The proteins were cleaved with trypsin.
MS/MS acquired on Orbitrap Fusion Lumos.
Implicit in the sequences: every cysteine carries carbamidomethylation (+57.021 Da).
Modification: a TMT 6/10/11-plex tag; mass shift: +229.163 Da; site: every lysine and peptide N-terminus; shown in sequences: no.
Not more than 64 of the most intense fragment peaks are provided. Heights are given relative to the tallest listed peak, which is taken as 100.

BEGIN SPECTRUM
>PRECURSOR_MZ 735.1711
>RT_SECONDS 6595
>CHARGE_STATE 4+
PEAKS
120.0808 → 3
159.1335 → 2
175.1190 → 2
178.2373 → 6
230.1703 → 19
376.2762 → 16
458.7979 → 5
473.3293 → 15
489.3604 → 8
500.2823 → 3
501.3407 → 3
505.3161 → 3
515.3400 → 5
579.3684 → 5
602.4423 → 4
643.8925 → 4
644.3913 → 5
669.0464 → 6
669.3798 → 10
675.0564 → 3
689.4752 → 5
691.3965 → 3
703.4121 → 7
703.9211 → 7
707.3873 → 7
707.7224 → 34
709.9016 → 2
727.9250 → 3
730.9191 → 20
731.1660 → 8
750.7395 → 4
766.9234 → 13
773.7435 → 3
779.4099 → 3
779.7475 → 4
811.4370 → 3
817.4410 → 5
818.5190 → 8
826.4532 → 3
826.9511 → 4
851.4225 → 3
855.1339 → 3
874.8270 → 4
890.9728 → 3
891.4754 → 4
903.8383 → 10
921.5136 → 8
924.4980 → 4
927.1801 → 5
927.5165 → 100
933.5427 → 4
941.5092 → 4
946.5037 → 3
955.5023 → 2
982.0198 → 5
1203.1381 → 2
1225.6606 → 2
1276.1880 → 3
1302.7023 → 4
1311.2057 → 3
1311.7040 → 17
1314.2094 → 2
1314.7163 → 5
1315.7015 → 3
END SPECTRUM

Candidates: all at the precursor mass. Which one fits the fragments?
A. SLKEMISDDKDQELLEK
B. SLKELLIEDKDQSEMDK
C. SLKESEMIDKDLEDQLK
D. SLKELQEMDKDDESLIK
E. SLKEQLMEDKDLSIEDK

The answer is D.

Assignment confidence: high, 99%
Fragment annotation:
- 730.9191: prec-NH3(4+)
- 230.1703: whole tag
- 376.2762: y1
- 766.9234: b9(2+)
- 669.3798: b11(3+) isotope
- 818.5190: y5
- 489.3604: y2
- 731.1660: prec-NH3(4+) isotope
- 707.3873: b12(3+)
- 703.4121: y8(2+)
- 669.0464: b11(3+)
- 817.4410: y10-H2O(2+)
- 644.3913: b7(2+) isotope
- 515.3400: b5(2+)
- 579.3684: b6(2+)
- 689.4752: y4
- 458.7979: b4(2+)
- 779.7475: b14(3+) isotope
- 891.4754: y11(2+) isotope
- 933.5427: y6
- 643.8925: b7(2+)
- 826.9511: y10(2+) isotope
- 602.4423: y3
- 890.9728: y11(2+)
- 826.4532: y10(2+)
- 779.4099: b14(3+)